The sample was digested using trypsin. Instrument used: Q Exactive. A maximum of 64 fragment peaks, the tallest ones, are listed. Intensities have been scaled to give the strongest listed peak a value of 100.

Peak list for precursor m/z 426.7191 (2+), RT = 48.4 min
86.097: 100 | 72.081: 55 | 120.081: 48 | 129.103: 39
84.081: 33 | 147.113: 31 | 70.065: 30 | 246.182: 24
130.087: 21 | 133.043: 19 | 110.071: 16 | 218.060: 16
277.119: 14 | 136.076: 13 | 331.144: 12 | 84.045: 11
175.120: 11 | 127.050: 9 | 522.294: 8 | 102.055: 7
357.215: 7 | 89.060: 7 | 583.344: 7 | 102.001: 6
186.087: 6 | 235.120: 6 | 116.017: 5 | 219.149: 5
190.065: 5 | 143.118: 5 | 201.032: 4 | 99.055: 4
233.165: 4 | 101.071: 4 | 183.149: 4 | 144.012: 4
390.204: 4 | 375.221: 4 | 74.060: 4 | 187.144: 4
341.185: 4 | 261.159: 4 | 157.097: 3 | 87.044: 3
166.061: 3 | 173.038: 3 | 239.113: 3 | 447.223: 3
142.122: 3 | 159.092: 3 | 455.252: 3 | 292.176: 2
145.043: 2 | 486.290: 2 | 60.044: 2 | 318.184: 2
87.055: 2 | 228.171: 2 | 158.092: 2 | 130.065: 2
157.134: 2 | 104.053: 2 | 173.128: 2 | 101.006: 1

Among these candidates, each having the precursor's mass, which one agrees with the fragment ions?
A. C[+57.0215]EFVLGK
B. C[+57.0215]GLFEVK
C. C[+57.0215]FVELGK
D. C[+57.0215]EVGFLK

Select B (C[+57.0215]GLFEVK). The counts of b and y ions that match are 1 for A, 6 for B, 1 for C and 1 for D.

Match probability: 0.99
Assigned peaks: [(147.113, "y1"), (246.182, "y2"), (375.221, "y3"), (522.294, "y4"), (218.060, "b2"), (331.144, "b3"), (129.103, "y1-H2O"), (130.087, "y1-NH3"), (228.171, "y2-H2O"), (357.215, "y3-H2O"), (133.043, "a1"), (190.065, "a2"), (233.165, "internal LF-CO"), (261.159, "internal LF"), (277.119, "internal FE"), (318.184, "internal GLF"), (390.204, "internal LFE"), (447.223, "internal GLFE"), (72.081, "imm(V)"), (84.045, "imm(E-H2O)"), (84.081, "imm(K-NH3)"), (86.097, "imm(L/I)"), (102.055, "imm(E)"), (120.081, "imm(F)")]